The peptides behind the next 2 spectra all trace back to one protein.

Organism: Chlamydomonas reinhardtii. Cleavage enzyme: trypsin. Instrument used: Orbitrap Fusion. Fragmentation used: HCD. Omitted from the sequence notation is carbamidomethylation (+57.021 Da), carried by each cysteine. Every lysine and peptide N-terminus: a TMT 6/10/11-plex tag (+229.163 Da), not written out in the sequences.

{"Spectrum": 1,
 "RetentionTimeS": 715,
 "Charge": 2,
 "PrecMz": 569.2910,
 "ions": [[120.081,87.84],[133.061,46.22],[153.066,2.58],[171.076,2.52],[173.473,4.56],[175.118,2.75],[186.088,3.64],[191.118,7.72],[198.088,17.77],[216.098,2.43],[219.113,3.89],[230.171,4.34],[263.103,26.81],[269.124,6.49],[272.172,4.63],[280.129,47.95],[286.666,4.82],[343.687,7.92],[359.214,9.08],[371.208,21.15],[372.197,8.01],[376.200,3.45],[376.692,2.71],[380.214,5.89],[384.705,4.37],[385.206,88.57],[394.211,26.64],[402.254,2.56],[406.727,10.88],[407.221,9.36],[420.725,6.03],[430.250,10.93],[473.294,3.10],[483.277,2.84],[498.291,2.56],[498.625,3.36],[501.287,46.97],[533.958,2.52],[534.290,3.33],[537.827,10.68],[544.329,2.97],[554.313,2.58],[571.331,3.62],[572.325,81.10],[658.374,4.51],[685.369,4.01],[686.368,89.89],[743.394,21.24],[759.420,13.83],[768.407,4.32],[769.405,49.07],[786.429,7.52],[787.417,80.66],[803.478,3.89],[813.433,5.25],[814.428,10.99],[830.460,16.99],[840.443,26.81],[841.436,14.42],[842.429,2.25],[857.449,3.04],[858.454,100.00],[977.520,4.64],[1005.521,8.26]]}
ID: EAAANTAFN, probability 99%
Annotated peaks: 120.08 [immonium F], 133.06 [y1], 186.09 [internal AN], 191.12 [internal AF-CO], 198.09 [internal NT-H2O], 216.10 [internal NT], 219.11 [internal AF], 230.17 [cleaved tag], 263.10 [y2-NH3], 280.13 [y2], 359.21 [b1], 402.25 [a2], 430.25 [b2], 473.29 [a3], 483.28 [b3-H2O], 501.29 [b3], 544.33 [a4], 554.31 [b4-H2O], 572.33 [b4], 658.37 [a5], 686.37 [b5], 759.42 [a6], 769.41 [b6-H2O], 787.42 [b6], 830.46 [a7], 840.44 [b7-H2O], 858.45 [b7], 977.52 [a8], 1005.52 [b8]

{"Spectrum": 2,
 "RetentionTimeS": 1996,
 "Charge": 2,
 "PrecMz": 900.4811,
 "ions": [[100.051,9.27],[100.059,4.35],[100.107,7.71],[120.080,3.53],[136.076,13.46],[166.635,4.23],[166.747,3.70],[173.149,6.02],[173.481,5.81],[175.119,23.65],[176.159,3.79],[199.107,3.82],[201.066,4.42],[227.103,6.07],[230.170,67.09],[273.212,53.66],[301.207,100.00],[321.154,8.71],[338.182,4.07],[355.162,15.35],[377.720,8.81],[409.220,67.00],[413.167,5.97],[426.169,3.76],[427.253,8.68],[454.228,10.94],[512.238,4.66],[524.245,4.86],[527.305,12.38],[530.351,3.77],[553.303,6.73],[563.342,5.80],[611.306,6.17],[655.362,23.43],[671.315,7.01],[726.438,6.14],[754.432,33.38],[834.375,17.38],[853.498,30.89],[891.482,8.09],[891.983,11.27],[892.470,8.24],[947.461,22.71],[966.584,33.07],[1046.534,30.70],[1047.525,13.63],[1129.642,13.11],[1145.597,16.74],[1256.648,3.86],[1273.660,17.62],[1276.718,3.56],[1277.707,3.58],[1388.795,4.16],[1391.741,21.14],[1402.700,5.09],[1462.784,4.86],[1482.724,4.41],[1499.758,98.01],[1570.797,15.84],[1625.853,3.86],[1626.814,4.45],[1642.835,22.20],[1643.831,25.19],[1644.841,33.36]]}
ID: APEQVVLYFN(+0.98)AYR, probability 99%
Annotated peaks: 120.08 [immonium F], 136.08 [immonium Y], 175.12 [y1], 199.11 [internal PE-CO], 227.10 [internal PE], 230.17 [cleaved tag], 273.21 [a1], 301.21 [b1], 321.15 [y2-NH3], 338.18 [y2], 355.16 [internal PEQ], 409.22 [y3], 426.17 [internal YFN(+0.98)], 454.23 [internal PEQV], 524.25 [y4], 527.31 [b3], 553.30 [internal PEQVV], 655.36 [b4], 671.32 [y5], 726.44 [a5], 754.43 [b5], 834.38 [y6], 853.50 [b6], 891.48 [precursor-H2O(2+)], 891.98 [precursor-H2O(2+)+i], 947.46 [y7], 966.58 [b7], 1046.53 [y8], 1129.64 [b8], 1145.60 [y9], 1256.65 [y10-NH3], 1273.66 [y10], 1276.72 [b9], 1391.74 [b10], 1402.70 [y11], 1462.78 [b11], 1482.72 [y12-NH3], 1499.76 [y12], 1625.85 [b12]

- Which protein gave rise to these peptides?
  Flagellar associated protein (CHLRE_02g081050v5, A0A2K3E0J7).

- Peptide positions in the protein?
  EAAANTAFN (218-226), APEQVVLYFNAYR (269-281).

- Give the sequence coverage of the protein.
  A total of 22 of 529 residues (4%).